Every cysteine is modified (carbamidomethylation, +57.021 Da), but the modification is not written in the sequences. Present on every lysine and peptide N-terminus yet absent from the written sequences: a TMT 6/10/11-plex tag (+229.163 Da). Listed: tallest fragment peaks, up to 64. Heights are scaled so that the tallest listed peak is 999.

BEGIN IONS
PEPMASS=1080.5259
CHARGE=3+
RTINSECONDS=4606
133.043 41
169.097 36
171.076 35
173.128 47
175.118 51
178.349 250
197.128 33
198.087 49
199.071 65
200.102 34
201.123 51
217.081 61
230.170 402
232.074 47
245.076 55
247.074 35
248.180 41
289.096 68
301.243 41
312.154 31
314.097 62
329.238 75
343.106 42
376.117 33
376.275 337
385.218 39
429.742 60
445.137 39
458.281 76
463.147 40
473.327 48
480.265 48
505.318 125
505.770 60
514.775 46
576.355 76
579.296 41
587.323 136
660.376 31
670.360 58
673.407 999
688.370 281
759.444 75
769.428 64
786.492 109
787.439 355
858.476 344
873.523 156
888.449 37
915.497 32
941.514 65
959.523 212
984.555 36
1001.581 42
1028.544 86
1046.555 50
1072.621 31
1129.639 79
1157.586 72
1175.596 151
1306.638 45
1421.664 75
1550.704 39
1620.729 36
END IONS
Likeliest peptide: VEETVATSEMDESLECAGAQSLPAEK
How sure: 99%
Not ruled out: nothing close
Modified residues: only the fixed ones
Elemental formula: C129[13C]8H225N31[15N]2O52S2
Monoisotopic mass: 3238.5627 Da
Precursor error: -2.1 ppm
Explained intensity: 83%
Bonds covered: 21 of 25
Precursor neutral mass: 3238.556 Da
Fragment assignments: 376.28 -> y(1), 505.32 -> y(2), 576.36 -> y(3), 673.41 -> y(4), 786.49 -> y(5), 873.52 -> y(6), 1001.58 -> y(7), 1072.62 -> y(8), 1129.64 -> y(9), 329.24 -> b(1), 458.28 -> b(2), 587.32 -> b(3), 688.37 -> b(4), 787.44 -> b(5), 858.48 -> b(6), 959.52 -> b(7), 1046.56 -> b(8), 1175.60 -> b(9), 1306.64 -> b(10), 1421.66 -> b(11), 1550.70 -> b(12), 984.56 -> y(7)-NH3, 670.36 -> b(4)-H2O, 769.43 -> b(5)-H2O, 941.51 -> b(7)-H2O, 1028.54 -> b(8)-H2O, 1157.59 -> b(9)-H2O, 301.24 -> a(1), 660.38 -> a(4), 759.44 -> a(5), 169.10 -> int PA, 173.13 -> int TV-CO, 199.07 -> int SE-H2O, 200.10 -> int AQ, 201.12 -> int TV, 217.08 -> int SE, 232.07 -> int CA, 245.08 -> int DE, 247.07 -> int MD, 289.10 -> int CAG, 376.12 -> int EMD, 463.15 -> int SEMD, 133.04 -> imm. C(cam), 230.17 -> whole tag

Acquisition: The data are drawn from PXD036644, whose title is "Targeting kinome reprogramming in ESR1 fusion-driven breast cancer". The study covers Homo sapiens and Mus musculus. Sample details: material: patient-derived xenograft tumor; clinical group: ER-positive breast cancer; fraction: 05. Proteolytic enzyme: trypsin. Fragment spectra were generated by HCD and measured on LTQ Orbitrap.